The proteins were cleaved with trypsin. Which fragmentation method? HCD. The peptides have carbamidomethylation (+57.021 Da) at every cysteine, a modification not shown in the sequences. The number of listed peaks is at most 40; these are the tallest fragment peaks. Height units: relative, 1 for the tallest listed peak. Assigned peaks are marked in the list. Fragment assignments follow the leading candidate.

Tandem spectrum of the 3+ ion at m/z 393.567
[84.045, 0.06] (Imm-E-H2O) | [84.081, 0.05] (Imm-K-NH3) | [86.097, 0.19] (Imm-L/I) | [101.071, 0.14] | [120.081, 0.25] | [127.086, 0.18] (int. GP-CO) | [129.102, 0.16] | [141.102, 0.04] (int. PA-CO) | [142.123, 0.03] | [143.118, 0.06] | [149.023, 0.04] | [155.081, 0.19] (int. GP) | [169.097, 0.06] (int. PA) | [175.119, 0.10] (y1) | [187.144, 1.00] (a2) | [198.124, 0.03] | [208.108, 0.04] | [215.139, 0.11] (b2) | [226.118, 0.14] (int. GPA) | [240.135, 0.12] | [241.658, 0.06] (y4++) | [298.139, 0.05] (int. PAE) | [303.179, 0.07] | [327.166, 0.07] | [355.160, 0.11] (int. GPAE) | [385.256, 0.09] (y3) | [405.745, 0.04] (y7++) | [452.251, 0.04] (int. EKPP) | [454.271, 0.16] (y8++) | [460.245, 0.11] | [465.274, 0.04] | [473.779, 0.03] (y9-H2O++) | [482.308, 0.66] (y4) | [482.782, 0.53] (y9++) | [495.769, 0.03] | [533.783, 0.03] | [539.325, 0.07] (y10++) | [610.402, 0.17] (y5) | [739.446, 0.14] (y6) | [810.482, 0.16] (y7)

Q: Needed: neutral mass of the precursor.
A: That works out to 1177.679 Da: (m/z − 1.00728) × 3.

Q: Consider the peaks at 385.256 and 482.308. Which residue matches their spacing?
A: The distance between the peaks is 97.052, which fits the residue mass of proline (P), 97.053.

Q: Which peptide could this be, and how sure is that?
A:
#1 TLGPAEKPPLR | confident

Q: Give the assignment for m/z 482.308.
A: The peak at m/z 482.308 is assigned to y4, which represents the last 4 residues (PPLR), charge 1+.

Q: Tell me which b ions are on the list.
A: b2.